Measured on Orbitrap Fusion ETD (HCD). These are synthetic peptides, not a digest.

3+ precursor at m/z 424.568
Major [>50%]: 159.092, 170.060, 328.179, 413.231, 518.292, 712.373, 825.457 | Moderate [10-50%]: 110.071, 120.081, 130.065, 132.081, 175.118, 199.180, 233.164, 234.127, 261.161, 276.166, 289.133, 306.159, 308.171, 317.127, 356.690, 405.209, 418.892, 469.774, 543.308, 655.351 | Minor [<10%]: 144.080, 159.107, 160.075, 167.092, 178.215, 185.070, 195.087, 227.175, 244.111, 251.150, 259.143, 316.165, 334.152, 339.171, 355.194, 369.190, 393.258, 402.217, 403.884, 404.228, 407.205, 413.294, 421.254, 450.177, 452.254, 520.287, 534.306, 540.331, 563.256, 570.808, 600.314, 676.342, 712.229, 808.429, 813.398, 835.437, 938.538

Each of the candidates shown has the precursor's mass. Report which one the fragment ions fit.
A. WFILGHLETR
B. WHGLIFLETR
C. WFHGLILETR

Answer: A
The counts of b and y ions that match are 14 for A, 5 for B and 8 for C.

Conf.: near certain
Peak assignments:
110.071	H immonium
120.081	F immonium
159.092	W immonium
167.092	int. GH-CO
175.118	y1
195.087	int. GH
199.180	int. IL-CO
227.175	int. IL
233.164	int. FI-CO
251.150	int. HL
259.143	y2-NH3
261.161	int. FI
276.166	y2
306.159	a2
308.171	int. LGH
328.179	y5 2+
334.152	b2
356.690	y6 2+
404.228	y7-H2O 2+
405.209	y3
413.231	y7 2+
418.892	prec-NH3 3+
421.254	int. ILGH
469.774	y8 2+
518.292	y4
534.306	y9-H2O 2+
543.308	y9 2+
655.351	y5
712.373	y6
808.429	y7-NH3
825.457	y7
938.538	y8